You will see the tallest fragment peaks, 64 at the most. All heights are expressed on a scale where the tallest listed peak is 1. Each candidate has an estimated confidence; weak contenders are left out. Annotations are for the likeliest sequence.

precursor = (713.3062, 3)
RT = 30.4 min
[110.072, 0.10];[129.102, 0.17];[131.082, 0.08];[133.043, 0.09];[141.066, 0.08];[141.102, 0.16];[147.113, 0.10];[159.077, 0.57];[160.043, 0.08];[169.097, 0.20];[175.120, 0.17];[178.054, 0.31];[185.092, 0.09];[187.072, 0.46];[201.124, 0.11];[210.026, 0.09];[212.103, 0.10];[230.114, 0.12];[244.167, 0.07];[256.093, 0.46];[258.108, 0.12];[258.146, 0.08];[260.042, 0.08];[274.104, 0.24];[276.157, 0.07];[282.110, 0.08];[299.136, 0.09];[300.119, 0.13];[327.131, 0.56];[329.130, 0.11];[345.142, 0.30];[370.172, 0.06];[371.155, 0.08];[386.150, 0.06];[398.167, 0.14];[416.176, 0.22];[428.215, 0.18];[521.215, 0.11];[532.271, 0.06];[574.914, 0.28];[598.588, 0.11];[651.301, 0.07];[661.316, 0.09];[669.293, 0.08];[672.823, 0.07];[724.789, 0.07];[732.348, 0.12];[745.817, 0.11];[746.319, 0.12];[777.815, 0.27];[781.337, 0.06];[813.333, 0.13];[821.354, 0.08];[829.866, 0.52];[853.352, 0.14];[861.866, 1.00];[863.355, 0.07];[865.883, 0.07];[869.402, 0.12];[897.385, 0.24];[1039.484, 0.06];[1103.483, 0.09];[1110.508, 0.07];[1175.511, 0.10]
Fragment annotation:
147.113 y1
276.157 y2
532.271 y4
661.316 y5
732.348 y6
869.402 y7
1103.483 y9
669.293 y11^2
777.815 y13^2
813.333 y14^2
861.866 y15^2
897.385 y16^2
187.072 b2
274.104 b3
345.142 b4
416.176 b5
129.102 y1-H2O
258.146 y2-H2O
1039.484 y9-CH4SO
745.817 y13-CH4SO^2
781.337 y14-CH4SO^2
829.866 y15-CH4SO^2
853.352 y15-NH3^2
256.093 b3-H2O
327.131 b4-H2O
398.167 b5-H2O
159.077 a2
141.102 internal AP-CO
169.097 internal AP
212.103 internal ASA-H2O
230.114 internal ASA
258.108 internal EQ
329.130 internal PAC[Carbamidomethyl]
386.150 internal PAC[Carbamidomethyl]G
110.072 H immonium
133.043 C(cam) immonium
746.319 y13-CH4SO^2 iso1
Suggested sequence: DASAAPAC[Carbamidomethyl]GYASM[Oxidation]HAEQQEK
Probability correct: 99%
Modified residues: carbamidomethylation on C8 and oxidation on M13
Calculated mass: 2136.8841 Da
Share of listed intensity explained: 73%
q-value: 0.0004
Order taken from the database: D1-A2, C8-G9, Y10-A11, S12-M13

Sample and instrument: Enzyme: trypsin. MS instrument: Q Exactive | fragmentation: HCD.